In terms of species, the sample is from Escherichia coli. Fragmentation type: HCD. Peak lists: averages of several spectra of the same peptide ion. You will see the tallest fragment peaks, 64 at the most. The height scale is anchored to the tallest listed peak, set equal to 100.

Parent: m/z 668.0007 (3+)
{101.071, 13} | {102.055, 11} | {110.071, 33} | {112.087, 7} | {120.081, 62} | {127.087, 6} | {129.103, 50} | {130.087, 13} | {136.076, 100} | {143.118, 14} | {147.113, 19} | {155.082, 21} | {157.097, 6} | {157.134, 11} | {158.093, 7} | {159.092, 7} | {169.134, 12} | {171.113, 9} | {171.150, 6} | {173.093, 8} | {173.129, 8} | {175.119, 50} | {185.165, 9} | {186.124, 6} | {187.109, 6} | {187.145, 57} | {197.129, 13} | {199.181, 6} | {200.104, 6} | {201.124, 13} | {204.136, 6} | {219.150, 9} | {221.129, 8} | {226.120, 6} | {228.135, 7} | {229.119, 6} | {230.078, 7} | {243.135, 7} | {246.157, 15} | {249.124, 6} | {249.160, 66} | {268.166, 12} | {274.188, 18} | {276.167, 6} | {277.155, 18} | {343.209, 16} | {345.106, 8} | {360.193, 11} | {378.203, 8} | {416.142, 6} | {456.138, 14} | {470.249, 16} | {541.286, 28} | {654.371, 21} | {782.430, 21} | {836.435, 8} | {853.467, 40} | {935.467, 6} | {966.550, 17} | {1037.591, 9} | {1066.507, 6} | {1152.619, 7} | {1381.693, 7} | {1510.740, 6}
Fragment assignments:
y1: 175.119
y2: 276.167
y4: 470.249
y5: 541.286
y6: 654.371
y7: 782.430
y8: 853.467
y9: 966.550
y10: 1037.591
y11: 1152.619
b2: 277.155
b3: 378.203
y1-NH3: 158.093
y8-NH3: 836.435
b3-H2O: 360.193
a2: 249.160
internal-AQ: 200.104
internal-IE: 243.135
imm Q: 101.071
imm E: 102.055
imm H: 110.071
imm R-NH3: 112.087
imm Y: 136.076
Leading candidate: YITIEN[Deamidated]N[Deamidated]DALAQLAGHTR
Estimated probability: 99%
Calculated mass: 2000.9803 Da
Intensity explained: 49%
Source protein: Fumarate and nitrate reduction regulatory protein (fnr, P0A9E5)